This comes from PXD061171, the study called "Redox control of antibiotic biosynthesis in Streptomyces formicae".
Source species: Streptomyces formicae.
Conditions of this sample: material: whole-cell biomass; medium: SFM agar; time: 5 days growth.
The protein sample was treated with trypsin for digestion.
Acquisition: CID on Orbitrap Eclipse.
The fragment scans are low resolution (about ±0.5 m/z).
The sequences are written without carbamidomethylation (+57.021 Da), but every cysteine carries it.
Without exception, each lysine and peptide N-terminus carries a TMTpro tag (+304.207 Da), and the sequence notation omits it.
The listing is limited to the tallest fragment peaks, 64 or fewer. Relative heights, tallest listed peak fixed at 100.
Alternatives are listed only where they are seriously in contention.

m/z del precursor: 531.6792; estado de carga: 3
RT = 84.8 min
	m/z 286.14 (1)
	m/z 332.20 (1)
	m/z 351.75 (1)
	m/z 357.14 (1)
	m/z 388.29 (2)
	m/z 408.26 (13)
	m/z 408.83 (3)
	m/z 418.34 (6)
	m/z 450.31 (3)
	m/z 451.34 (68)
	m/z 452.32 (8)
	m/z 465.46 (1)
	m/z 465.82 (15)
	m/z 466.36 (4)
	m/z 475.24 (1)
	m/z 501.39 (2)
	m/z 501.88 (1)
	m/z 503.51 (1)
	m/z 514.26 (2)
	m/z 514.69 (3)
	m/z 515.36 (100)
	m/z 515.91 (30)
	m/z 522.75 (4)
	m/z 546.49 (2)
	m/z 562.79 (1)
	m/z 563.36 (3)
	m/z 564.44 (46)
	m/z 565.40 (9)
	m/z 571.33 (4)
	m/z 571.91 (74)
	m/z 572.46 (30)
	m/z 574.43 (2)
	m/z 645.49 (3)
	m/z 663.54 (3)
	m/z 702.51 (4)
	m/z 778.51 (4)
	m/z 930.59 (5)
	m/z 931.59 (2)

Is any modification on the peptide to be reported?
Nope.

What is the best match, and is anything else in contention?
#1 AVVAGIDVLK, probability 0.99

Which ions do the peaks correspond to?
451.34 is y1, 564.44 is y2, 663.54 is y3, 778.51 is y4, 574.43 is b3, 702.51 is b5, 408.26 is b6(2+), 930.59 is b7, 515.36 is b8(2+), 571.91 is b9(2+), 501.39 is y7-18(2+), 465.82 is b7(2+) or y6-18(2+), 452.32 is y1 iso1, 565.40 is y2 iso1, 931.59 is b7 iso1

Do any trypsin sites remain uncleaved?
No.